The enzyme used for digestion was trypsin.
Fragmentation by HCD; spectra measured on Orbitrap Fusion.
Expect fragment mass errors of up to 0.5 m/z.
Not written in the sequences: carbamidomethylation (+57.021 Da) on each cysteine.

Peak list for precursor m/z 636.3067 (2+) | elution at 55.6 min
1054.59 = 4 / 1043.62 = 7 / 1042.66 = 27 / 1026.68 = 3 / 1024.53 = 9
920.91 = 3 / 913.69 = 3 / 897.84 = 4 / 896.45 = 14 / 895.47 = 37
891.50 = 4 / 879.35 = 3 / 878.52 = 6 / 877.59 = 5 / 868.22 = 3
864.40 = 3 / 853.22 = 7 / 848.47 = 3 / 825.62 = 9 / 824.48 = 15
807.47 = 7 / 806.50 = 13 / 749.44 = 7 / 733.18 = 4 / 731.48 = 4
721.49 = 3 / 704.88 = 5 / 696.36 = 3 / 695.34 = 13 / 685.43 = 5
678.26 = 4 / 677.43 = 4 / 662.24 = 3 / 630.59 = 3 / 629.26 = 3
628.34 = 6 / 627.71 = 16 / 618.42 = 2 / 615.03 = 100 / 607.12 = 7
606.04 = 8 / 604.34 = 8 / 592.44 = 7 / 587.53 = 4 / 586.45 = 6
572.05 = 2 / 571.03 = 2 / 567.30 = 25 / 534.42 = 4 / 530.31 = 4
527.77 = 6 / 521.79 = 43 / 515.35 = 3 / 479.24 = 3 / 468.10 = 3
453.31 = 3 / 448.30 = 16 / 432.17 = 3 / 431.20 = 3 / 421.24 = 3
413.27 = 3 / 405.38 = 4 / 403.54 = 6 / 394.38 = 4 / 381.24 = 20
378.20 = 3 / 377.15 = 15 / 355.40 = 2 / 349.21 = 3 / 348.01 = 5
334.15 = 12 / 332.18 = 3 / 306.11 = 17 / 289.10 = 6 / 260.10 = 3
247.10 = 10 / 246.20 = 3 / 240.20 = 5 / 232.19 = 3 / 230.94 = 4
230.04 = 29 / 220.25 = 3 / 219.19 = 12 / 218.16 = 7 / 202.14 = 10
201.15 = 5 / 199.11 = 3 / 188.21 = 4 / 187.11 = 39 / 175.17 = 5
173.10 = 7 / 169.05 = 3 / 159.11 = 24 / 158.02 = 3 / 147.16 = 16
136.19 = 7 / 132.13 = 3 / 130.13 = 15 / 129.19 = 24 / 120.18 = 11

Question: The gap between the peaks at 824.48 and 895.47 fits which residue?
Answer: A gap of 70.99 fits alanine (A), residue mass 71.04.

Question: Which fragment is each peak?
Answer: immonium F = 120.18; y1-H2O = 129.19; immonium Y = 136.19; y1 = 147.16; immonium W = 159.11; y2-NH3 = 201.15; a1 = 202.14; y2 = 218.16; b1 = 230.04; b2 = 377.15; b2 M+1 = 378.20; y3 = 381.24; b3 or y8^2+ = 448.30; y9^2+ = 521.79; y5 = 567.30; y6 = 695.34; y6 M+1 = 696.36; y7-H2O = 806.50; y7 = 824.48; y7 M+1 = 825.62; b7 = 891.50; y8 = 895.47; y8 M+1 = 896.45; y9-H2O = 1024.53; y9 = 1042.66; y9 M+1 = 1043.62; b8 = 1054.59

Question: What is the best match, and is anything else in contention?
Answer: [+43.0058]-WFAEKGEYAK
Probability correct: 90%

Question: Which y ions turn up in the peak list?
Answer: y1, y2, y3, y5, y6, y7, y8 and y9.

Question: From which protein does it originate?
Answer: Small ribosomal subunit protein uS3 (rpsC, A0A1S1P4Z3), residues 22 to 31.